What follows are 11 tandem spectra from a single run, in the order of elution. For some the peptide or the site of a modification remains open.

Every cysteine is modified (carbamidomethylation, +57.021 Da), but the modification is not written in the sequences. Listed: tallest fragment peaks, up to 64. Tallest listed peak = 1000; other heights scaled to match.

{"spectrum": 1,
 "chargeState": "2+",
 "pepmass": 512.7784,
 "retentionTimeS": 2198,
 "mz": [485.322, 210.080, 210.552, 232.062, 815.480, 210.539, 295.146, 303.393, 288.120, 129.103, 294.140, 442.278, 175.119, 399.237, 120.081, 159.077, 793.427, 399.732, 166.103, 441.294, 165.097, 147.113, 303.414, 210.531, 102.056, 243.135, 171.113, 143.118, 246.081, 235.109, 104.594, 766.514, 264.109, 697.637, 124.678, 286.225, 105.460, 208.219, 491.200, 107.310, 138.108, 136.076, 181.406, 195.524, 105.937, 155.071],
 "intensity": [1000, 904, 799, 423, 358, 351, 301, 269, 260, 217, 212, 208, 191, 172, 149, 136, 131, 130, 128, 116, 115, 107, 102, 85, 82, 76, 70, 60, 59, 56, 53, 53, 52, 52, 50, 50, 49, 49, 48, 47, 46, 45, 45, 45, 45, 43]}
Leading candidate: no peptide assigned
Precursor neutral mass: 1023.542 Da

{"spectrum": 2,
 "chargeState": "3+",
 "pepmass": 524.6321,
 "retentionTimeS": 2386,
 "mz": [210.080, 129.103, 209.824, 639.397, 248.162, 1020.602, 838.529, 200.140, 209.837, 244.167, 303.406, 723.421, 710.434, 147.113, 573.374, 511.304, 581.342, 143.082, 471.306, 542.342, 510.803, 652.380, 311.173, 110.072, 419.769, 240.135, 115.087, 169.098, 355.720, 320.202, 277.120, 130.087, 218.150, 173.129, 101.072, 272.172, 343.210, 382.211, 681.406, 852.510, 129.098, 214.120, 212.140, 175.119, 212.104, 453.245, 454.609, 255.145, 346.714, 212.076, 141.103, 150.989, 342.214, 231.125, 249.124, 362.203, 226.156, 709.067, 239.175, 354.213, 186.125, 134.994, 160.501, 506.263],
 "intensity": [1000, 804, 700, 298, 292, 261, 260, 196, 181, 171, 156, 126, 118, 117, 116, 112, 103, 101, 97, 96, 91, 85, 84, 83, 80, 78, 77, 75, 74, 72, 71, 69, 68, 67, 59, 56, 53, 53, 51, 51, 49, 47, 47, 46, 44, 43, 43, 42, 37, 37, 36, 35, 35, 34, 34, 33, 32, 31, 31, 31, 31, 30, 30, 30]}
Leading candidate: KTSASHLHAKVHQK
Assignment confidence: likely, 70%
Other candidates: n/a
Precursor neutral mass: 1570.874 Da
Ion assignments: 129.103 y1-18 | 639.397 y5 | 710.434 y6 | 147.113 y1 | 511.304 y4 | 110.072 imm(H) | 355.720 y6(2+) | 320.202 y5(2+) | 130.087 y1-17 | 101.072 imm(Q) | 212.140 b2-18

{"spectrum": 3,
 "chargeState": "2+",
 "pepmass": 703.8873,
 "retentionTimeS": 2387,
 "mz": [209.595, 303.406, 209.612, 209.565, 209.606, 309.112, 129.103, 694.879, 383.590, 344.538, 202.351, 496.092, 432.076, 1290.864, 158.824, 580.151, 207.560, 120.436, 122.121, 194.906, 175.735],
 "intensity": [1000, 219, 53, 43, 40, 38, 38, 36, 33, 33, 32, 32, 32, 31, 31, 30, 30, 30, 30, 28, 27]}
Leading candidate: not identified
Precursor neutral mass: 1405.760 Da

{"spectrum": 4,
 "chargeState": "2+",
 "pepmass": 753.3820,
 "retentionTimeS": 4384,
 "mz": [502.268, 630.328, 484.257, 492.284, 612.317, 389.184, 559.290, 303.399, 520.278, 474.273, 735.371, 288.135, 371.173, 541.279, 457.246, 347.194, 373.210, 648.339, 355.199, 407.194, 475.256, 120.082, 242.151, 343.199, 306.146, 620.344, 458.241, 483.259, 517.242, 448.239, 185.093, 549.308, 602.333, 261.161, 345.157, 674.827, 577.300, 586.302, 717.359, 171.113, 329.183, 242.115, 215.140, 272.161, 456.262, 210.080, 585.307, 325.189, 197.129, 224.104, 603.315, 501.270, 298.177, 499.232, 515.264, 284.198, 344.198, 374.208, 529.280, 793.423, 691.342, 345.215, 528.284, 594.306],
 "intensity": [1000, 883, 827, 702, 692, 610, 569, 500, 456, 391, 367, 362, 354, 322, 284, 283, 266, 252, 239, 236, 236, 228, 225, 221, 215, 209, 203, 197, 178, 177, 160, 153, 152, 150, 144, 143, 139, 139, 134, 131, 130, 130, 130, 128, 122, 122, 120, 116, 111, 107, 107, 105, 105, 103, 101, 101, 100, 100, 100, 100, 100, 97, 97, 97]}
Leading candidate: no confident match
Precursor neutral mass: 1504.749 Da

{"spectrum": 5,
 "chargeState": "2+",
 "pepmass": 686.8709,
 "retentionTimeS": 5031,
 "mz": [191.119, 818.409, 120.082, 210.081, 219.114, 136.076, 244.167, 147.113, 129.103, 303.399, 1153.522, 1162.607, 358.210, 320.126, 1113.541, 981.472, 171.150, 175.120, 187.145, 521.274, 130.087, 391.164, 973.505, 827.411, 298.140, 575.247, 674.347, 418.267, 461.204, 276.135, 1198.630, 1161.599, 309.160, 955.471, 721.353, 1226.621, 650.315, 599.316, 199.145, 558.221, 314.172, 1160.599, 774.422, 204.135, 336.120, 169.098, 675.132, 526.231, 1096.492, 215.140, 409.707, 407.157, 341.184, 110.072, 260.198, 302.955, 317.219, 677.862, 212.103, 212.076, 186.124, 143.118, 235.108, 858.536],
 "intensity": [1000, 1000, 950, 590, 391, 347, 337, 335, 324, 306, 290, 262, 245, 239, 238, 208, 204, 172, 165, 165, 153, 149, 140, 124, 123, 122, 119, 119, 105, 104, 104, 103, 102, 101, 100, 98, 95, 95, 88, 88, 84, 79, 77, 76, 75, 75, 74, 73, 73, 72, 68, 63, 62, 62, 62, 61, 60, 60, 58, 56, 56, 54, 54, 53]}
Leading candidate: VVEEAADLQGTLK
Assignment confidence: toss-up, 45%
Other candidates: n/a
Precursor neutral mass: 1371.727 Da
Ion assignments: 147.113 y1 | 129.103 y1-18 | 1113.541 b11 | 171.150 a2 | 130.087 y1-17 | 827.411 b8 | 418.267 y4 | 1198.630 a12 | 955.471 b9 | 1226.621 b12 | 199.145 b2 | 774.422 y7 | 260.198 y2 | 677.862 prec-18(2+)
Likely interfering peptide: AFGDYPAEYNPK [z=2] - 219.114 b2 | 244.167 y2 | 276.135 b3 | 358.210 y3 | 391.164 b4 | 521.274 y4 | 650.315 y5 | 721.353 y6 | 818.409 y7 | 981.472 y8 | 1096.492 y9 | 1153.522 y10

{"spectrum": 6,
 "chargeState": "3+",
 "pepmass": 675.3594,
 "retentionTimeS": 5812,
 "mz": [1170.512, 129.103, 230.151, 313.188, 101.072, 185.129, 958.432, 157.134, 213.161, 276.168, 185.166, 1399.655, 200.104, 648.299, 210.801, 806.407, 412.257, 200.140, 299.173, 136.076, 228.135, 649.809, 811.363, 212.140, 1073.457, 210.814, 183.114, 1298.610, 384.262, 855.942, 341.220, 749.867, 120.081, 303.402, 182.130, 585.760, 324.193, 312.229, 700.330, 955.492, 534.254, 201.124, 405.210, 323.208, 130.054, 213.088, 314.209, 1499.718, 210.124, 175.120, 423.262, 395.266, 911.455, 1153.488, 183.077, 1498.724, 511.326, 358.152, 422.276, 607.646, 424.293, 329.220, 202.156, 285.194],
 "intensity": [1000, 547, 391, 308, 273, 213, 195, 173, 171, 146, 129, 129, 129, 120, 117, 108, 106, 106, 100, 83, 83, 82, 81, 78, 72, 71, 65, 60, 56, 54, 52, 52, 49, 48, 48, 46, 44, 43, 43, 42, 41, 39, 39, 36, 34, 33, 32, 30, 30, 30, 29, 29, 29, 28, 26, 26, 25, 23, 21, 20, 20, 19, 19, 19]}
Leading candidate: IAQVLVTKPDFYNEETR with an M+1 precursor
Assignment confidence: very likely, 90%
Other candidates: n/a
Precursor neutral mass: 2023.056 Da (M+1 peak)
Ion assignments: 1170.512 y9 | 230.151 TK internal | 313.188 b3 | 101.072 imm(Q) | 185.129 b2 | 958.432 y7 | 157.134 a2 | 213.161 VL internal | 276.168 y2 | 185.166 VL-28 internal | 1399.655 y11 | 200.104 AQ internal | 648.299 y5 | 806.407 y13(2+) | 412.257 b4 | 200.140 QV-28 internal | 299.173 AQV internal | 136.076 imm(Y) | 228.135 QV internal | 649.809 y10(2+) | 811.363 y6 | 212.140 TK-18 internal | 1073.457 y8 | 183.114 VT-18 internal | 1298.610 y10 | 384.262 a4 | 855.942 y14(2+) | 341.220 QVL internal | 749.867 y12(2+) | 120.081 imm(F) | 585.760 y9(2+) | 312.229 VLV internal | 700.330 y11(2+) | 955.492 y16(2+) | 534.254 y4 | 201.124 VT internal | 405.210 y3 | 213.088 PD internal | 314.209 LVT internal | 1499.718 y12 M+1 | 175.120 y1 | 911.455 y15-17(2+) | 1153.488 y9-17 | 1498.724 y12 | 329.220 VTK internal | 202.156 TK-28 internal | 285.194 a3

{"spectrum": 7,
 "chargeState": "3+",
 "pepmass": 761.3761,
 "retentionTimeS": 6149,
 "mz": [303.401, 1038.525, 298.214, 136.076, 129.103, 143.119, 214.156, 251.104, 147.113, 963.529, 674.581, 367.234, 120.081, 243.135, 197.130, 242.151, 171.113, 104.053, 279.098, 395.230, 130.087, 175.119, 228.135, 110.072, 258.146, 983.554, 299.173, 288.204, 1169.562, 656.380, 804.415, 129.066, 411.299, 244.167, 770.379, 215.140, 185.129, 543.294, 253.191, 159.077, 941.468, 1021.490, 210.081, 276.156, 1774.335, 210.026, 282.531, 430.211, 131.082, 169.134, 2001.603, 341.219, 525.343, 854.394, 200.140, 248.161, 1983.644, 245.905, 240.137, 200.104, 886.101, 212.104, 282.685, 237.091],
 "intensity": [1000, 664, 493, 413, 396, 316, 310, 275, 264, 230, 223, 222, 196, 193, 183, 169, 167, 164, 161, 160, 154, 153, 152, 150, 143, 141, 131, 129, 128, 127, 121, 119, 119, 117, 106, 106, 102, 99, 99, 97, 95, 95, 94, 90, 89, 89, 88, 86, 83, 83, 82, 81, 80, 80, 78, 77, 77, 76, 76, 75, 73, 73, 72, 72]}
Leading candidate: QLGIEESDLQMPHNSDLVEK
Assignment confidence: very likely, 90%
Other candidates: n/a
Species: Drosophila melanogaster
Precursor neutral mass: 2281.106 Da
Ion assignments: 1038.525 y9 | 129.103 y1-18 | 214.156 a2 | 147.113 y1 | 242.151 b2 | 104.053 imm(M) | 395.230 b4-17 | 130.087 y1-17 | 110.072 imm(H) | 258.146 y2-18 | 299.173 b3 | 1169.562 y10 | 804.415 y7 | 941.468 y8 | 1021.490 y9-17 | 276.156 y2 | 854.394 b8-18

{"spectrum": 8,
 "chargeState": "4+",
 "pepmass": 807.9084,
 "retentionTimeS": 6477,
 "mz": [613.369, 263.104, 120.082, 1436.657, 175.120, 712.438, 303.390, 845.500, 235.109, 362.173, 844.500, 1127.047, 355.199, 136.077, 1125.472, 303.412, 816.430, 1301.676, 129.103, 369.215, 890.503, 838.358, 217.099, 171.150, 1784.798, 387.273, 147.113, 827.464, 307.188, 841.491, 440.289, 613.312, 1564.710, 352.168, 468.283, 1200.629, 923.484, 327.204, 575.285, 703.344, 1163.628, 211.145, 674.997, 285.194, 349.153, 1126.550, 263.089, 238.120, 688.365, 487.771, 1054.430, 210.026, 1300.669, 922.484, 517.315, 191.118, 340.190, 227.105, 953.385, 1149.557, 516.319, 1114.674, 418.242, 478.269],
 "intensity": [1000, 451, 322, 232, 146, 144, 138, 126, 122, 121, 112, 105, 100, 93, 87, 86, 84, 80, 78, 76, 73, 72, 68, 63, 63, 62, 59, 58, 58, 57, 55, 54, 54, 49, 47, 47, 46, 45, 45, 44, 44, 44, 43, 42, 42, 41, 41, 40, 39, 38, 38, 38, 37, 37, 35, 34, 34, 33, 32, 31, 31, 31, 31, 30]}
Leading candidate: no peptide assigned
Precursor neutral mass: 3227.604 Da

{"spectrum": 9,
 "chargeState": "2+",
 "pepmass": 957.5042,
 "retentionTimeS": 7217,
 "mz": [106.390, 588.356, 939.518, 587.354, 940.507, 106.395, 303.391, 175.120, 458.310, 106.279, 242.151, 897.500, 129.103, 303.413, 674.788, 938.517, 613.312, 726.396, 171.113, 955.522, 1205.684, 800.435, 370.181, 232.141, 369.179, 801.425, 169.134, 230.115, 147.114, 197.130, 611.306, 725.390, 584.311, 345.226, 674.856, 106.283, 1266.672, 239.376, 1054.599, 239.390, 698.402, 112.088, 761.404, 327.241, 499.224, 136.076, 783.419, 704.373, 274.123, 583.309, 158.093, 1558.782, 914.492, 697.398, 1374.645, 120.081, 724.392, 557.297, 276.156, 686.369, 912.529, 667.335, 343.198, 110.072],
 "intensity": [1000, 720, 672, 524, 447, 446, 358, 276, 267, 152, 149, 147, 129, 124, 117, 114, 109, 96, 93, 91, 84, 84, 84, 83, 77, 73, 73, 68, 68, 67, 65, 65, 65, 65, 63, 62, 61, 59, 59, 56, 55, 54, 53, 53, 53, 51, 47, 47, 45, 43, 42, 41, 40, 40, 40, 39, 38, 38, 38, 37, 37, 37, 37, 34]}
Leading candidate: none found
Precursor neutral mass: 1912.994 Da

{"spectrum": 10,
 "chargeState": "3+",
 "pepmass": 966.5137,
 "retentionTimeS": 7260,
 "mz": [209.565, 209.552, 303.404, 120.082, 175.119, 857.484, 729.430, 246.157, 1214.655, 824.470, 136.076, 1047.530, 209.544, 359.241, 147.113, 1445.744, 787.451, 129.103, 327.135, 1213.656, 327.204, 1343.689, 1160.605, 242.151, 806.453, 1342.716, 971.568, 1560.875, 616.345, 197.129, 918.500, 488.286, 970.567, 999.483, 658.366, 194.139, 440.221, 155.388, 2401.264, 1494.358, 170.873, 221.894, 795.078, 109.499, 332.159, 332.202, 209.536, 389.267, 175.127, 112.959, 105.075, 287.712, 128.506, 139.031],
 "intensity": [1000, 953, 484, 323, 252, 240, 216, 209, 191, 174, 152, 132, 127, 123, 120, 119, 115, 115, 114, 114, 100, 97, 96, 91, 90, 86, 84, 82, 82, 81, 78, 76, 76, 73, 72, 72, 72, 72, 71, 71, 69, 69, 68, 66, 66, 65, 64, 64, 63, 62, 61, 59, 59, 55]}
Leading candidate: not identified
Precursor neutral mass: 2896.519 Da

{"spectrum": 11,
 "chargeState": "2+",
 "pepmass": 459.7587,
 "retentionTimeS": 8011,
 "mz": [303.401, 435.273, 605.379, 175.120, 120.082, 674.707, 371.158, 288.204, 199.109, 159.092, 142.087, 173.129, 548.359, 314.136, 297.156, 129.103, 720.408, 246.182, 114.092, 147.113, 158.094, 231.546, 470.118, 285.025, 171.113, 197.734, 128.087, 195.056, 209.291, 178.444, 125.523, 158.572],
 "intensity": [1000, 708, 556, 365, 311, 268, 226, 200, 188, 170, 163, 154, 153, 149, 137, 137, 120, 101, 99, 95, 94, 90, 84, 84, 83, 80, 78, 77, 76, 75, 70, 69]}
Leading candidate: unassigned
Precursor neutral mass: 917.503 Da

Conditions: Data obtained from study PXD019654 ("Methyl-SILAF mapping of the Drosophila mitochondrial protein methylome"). Sample species: Drosophila melanogaster. The digestion used trypsin. The peptide ions were fragmented by HCD.